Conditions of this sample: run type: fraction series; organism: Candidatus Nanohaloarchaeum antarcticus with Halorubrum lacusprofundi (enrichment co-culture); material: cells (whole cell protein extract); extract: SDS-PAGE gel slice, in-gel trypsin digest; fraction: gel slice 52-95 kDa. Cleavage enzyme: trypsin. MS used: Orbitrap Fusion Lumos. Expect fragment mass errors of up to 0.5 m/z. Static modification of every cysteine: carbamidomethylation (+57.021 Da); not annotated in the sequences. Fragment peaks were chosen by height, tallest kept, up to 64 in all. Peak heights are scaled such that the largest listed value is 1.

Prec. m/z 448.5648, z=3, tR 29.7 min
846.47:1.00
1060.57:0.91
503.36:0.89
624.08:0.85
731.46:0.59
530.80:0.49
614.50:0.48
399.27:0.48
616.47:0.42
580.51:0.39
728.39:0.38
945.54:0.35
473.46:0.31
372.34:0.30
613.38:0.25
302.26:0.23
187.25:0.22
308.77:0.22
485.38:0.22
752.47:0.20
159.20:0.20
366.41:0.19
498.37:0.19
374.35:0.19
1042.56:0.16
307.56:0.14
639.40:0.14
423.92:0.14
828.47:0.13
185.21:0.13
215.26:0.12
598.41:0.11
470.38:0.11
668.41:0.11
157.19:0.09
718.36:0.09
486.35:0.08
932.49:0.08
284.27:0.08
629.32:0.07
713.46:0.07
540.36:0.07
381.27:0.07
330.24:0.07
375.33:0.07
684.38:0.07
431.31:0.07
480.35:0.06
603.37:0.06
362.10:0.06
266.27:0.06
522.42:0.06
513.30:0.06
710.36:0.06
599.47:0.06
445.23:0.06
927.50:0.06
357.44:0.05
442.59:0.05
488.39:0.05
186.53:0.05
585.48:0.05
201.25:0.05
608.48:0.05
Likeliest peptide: PSVDVDDIERAK, probability 99%
Modifications: none
Calculated mass: 1342.6729 Da
Error: -0.2 ppm
Intensity explained: 75%
Backbone bonds with an ion: 9 of 11
Observed mass: 1342.673 Da
Peptide ends: one end was not made by the enzyme
Explained peaks: y3 +RAK at 374.35, y4 +E at 503.36, y5 +I at 616.47, y5^2 at 308.77, y6 +D at 731.46, y6^2 at 366.41, y7 +D at 846.47, y7^2 at 423.92, y8 +V at 945.54, y8^2 at 473.46, y9 +D at 1060.57, y9^2 at 530.80, y10^2 +V at 580.51, y11^2 +S at 624.08, b2 +PS at 185.21, b3 +V at 284.27, b4 +D at 399.27, b5 +V at 498.37, b6 +D at 613.38, b6^2 at 307.56, b7 +D at 728.39, y2-NH3 at 201.25, y4-H2O at 485.38, y5-H2O at 598.41, y6-H2O at 713.46, y7-H2O at 828.47, y9-H2O at 1042.56, b3-H2O at 266.27, b4-H2O at 381.27, b5-H2O at 480.35, b7-H2O at 710.36, a2 at 157.19, a5 at 470.38, y3 isotope at 375.33